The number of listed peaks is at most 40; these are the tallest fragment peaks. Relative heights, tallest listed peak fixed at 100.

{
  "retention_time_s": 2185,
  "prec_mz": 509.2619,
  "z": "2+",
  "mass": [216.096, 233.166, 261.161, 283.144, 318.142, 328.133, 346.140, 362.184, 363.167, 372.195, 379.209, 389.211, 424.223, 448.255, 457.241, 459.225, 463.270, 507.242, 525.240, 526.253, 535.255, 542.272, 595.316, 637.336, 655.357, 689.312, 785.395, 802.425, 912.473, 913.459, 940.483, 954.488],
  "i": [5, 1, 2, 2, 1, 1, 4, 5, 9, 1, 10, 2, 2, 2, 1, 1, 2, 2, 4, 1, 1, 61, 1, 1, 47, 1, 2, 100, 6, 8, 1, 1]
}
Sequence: SQFIYFGR
P(correct): 99%
Precursor error: +1.3 ppm
Intensity explained: 89%
Bonds covered: 4 of 7
Taxon: Flavobacterium johnsoniae
Peptide ends: one end was not made by the enzyme
Identified fragments:
mz,ion
379.209,y3+
542.272,y4+
655.357,y5+
802.425,y6+
216.096,b2+
363.167,b3+
362.184,y3-NH3+
785.395,y6-NH3+
913.459,y7-NH3+
346.140,b3-NH3+
459.225,b4-NH3+
233.166,int. FI-CO
261.161,int. FI
424.223,int. FIY

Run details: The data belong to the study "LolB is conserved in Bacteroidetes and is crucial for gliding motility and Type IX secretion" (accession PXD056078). Taxon: Flavobacterium johnsoniae. Proteins were cut into peptides with trypsin. Instrument = timsTOF Pro.